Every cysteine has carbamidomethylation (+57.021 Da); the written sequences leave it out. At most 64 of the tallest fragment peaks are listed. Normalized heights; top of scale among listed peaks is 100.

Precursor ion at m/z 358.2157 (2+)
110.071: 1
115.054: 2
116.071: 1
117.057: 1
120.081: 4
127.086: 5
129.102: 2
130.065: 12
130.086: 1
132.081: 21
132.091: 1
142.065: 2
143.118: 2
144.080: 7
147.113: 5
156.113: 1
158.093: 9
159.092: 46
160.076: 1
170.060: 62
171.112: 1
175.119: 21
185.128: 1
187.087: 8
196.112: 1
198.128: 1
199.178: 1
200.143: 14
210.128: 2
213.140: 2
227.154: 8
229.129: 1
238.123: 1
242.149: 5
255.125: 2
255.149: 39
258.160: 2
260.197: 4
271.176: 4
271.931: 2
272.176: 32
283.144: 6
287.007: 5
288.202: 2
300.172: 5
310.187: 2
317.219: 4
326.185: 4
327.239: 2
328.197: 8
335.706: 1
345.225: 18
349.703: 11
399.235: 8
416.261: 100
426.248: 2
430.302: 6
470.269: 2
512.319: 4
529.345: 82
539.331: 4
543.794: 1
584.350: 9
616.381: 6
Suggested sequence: WLAGLR (confident, 99%)
Modifications: none | Molecular formula: C34H54N10O7 | Stretches of unproven order: none
Assignments: 143.118 int. GL-28, 158.093 y1-17, 159.092 imm(W), 171.112 int. GL, 175.119 y1, 185.128 int. LA, 242.149 int. LAG, 271.176 y2-17, 272.176 a2, 288.202 y2, 300.172 b2, 328.197 y3-17, 345.225 y3, 349.703 parent-17^2, 399.235 y4-17, 416.261 y4, 512.319 y5-17, 529.345 y5

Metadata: The sample derives from Homo sapiens. The digestion used trypsin. The spectra were recorded with HCD fragmentation.